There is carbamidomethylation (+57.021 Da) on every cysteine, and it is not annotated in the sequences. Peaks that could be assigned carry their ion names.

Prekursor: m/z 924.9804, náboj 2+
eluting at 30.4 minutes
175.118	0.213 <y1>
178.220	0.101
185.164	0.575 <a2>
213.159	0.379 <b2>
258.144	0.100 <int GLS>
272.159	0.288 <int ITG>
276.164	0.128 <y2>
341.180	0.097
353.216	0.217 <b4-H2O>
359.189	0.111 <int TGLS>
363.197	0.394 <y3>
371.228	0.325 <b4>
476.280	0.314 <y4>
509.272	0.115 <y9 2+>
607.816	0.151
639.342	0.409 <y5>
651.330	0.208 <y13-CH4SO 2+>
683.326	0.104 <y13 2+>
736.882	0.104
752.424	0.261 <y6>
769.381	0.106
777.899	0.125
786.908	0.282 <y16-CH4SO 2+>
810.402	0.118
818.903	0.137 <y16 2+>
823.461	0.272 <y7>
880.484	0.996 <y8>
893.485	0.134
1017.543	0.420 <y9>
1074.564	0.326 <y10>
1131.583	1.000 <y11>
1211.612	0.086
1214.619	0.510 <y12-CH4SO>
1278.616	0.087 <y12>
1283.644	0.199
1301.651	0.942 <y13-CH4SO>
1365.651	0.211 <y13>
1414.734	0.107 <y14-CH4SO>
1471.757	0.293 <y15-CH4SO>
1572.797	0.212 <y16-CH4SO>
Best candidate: VITGLSM[Oxidation]GGHGALYLSTR [99%]
Calculated mass: 1847.9564 Da | Precursor mass error: -5.5 ppm | Share of listed intensity explained: 89% | Bonds covered: 15 of 17 | Protein: Candidate esterase Carbohydrate esterase family 1 (Fjoh_2341, A5FHF6) | Position in protein: 140-157 | Protein's organism: Flavobacterium johnsoniae | Measured neutral mass: 1847.946 Da | Order not fixed by the main ion series: V1-I2, T3-G4

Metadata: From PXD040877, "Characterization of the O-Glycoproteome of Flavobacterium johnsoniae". In terms of species, the sample is from Flavobacterium johnsoniae UW101. Conditions of this sample: strain: UW101; material: soluble fraction; extract: SDS-PAGE gel bands, trypsin digest. Proteins were cut into peptides with trypsin. MS/MS acquired on Orbitrap Fusion Lumos.